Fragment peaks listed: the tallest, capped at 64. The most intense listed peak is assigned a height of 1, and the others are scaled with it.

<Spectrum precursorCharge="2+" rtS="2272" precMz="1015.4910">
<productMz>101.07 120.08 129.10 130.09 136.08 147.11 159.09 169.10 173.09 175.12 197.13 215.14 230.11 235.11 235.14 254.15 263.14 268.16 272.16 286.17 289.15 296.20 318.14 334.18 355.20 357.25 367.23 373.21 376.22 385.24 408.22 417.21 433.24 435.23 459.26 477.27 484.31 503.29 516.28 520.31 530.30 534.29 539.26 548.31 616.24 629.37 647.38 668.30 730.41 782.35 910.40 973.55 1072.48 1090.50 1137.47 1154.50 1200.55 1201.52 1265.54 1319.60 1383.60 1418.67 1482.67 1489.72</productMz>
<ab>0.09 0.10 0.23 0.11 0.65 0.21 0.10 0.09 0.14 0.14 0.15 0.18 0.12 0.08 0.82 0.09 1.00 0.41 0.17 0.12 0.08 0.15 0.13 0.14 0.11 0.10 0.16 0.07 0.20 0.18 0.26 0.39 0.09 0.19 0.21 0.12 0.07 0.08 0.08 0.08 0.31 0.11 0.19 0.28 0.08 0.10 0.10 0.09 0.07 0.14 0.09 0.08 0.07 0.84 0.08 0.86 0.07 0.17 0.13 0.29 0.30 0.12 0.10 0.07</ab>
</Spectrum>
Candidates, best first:
1. YVLTAVTQPM(ox)QNEMGGFK | confident, 99%
Intensity explained: 79%
Backbone bonds with an ion: 12 of 17
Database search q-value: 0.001
From protein: Translation initiation factor beta propellor-like domain-containing protein (PCOR1329_LOCUS63975, A0ABN9W7H0)
Position in protein: 71-88
Precursor neutral mass: 2028.967 Da
Stretches of unproven order: Y1-V2, T7-Q8, P9-M10, G15-F17
Labelled peaks: 101.07 (Imm-Q), 120.08 (Imm-F), 129.10 (y1-H2O), 130.09 (y1-NH3), 136.08 (Imm-Y), 147.11 (y1), 173.09 (int TA), 197.13 (int LT-H2O), 215.14 (int LT), 230.11 (int TQ), 235.14 (a2), 254.15 (int TAV-H2O), 263.14 (b2), 268.16 (int LTA-H2O), 272.16 (int TAV), 286.17 (int LTA), 334.18 (y3-NH3), 373.21 (int TAVT), 376.22 (b3), 385.24 (int VLTA), 408.22 (y4), 459.26 (b4-H2O), 477.27 (b4), 520.31 (a5), 530.30 (b5-H2O), 539.26 (y5), 548.31 (b5), 616.24 (int PM(ox)QNE), 629.37 (b6-H2O), 647.38 (b6), 668.30 (y6), 730.41 (b7-H2O), 782.35 (y7), 910.40 (y8), 1090.50 (y10-CH4SO), 1137.47 (y10-NH3), 1154.50 (y10), 1319.60 (y12-CH4SO), 1383.60 (y12), 1418.67 (y13-CH4SO), 1482.67 (y13), 1489.72 (y14-CH4SO)

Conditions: Sample source (organism): Prorocentrum donghaiense. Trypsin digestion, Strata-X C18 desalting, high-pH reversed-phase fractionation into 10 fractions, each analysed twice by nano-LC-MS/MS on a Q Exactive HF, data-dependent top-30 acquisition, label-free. Conditions of this sample: material: cells (field phytoplankton); setting: coastal sea, dinoflagellate bloom area; extract: tryptic peptides, high-pH reversed-phase fraction. Digestion enzyme: trypsin. Instrument used: Q Exactive HF. Fragmentation used: HCD.